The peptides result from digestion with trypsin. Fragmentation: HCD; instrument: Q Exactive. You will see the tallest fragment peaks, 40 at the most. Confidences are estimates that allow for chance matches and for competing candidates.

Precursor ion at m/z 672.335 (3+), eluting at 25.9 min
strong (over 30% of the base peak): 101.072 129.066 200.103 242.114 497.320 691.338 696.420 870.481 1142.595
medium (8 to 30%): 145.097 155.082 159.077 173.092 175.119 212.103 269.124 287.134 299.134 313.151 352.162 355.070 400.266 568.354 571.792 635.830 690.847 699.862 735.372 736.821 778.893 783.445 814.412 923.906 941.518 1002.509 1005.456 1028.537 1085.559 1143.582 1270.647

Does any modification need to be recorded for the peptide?
No modifications to list.

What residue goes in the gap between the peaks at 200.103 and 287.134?
The peaks are 87.031 apart, matching serine (S) with residue mass 87.032.

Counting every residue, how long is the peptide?
Peptide length = 24 residues.

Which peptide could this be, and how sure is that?
GAASTASAQGAGGSASSGAAPPKR - almost certain

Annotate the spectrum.
y1 175.119, y3 400.266, y4 497.320, y5 568.354, y7 696.420, y8 783.445, y9 870.481, y10 941.518, y11 1028.537, y12 1085.559, y13 1142.595, y13 2+ 571.792, y15 1270.647, y15 2+ 635.830, y16 2+ 699.862, y17 2+ 735.372, y18 2+ 778.893, y19 2+ 814.412, b2 129.066, b3 200.103, b4 287.134, y16-H2O 2+ 690.847, y16-NH3 2+ 691.338, b4-H2O 269.124, a2 101.072, int. TA-CO 145.097, int. TA-H2O 155.082, int. AS 159.077, int. TA 173.092

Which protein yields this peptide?
LD29862p (Q4QQB6), residues 785 to 808 (not unique: other genes encoding it, 1).

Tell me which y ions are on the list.
y1, y3, y4, y5, y7, y8, y9, y10, y11, y12, y13, y15, y16, y17, y18 and y19.